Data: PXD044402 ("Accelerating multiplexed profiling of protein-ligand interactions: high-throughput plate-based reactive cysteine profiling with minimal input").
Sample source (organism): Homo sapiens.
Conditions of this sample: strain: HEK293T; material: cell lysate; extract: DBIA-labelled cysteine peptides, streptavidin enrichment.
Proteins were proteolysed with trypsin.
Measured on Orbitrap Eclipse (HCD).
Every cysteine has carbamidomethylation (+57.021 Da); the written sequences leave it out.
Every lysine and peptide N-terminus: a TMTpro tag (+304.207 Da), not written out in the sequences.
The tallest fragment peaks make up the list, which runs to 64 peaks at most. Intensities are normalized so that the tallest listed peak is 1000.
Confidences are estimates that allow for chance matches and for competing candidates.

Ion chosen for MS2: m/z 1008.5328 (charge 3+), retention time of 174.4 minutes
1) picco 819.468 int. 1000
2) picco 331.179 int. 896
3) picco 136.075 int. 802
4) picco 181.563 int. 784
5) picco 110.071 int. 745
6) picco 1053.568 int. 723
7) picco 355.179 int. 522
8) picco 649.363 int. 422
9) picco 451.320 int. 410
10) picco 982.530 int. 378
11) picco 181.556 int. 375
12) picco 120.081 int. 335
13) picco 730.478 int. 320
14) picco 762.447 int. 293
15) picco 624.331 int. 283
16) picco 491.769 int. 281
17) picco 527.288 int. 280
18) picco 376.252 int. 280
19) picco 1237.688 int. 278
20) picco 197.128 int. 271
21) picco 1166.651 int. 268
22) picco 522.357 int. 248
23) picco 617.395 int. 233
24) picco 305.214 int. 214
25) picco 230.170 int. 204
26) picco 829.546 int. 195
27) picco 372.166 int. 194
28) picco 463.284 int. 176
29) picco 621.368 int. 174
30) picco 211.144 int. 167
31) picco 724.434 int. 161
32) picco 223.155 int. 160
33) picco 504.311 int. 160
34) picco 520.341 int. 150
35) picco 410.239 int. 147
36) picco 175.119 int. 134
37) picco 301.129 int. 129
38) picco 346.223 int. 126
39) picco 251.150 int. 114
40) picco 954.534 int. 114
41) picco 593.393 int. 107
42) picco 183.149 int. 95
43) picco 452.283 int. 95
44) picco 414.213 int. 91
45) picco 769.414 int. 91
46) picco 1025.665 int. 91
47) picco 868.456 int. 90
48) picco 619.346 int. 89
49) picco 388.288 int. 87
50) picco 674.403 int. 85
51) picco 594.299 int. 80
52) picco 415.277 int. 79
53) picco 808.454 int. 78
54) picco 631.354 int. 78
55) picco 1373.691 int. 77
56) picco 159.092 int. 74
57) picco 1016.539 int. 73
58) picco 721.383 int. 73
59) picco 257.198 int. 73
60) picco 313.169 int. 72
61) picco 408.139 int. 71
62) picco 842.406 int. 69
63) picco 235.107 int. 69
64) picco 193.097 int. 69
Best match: ASWIGYAIAYHLLEDYEMAAK (almost certain)
Modified residues: only the fixed ones; Chemical formula: C129[13C]14H213N27[15N]4O38S; Calculated monoisotopic mass: 3022.5760 Da; Precursor mass error: +0.2 ppm; Share of listed intensity explained: 53%; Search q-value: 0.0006; Source protein: N-alpha-acetyltransferase 15, NatA auxiliary subunit (NAA15, Q9BXJ9); Protein positions: 149-169; Species: Homo sapiens; Order not shown by the fragments: Y10-H11, L13-D15, Y16-E17
Matched peaks:
110.071: Imm-H
136.075: Imm-Y
159.092: Imm-W
223.155: internal-HL-CO
235.107: internal-YA
251.150: internal-HL
301.129: internal-YH
305.214: cleaved tag
372.166: internal-AYH
376.252: b1+
408.139: internal-EDY
414.213: internal-YHL
451.320: y1+
463.284: b2+
522.357: y2+
593.393: y3+
621.368: a3+
631.354: b3-H2O+
649.363: b3+
724.434: y4+
762.447: b4+
769.414: b11++
819.468: b5+
954.534: a6+
982.530: b6+
1016.539: y6+
1053.568: b7+
1166.651: b8+
1237.688: b9+
1373.691: y9+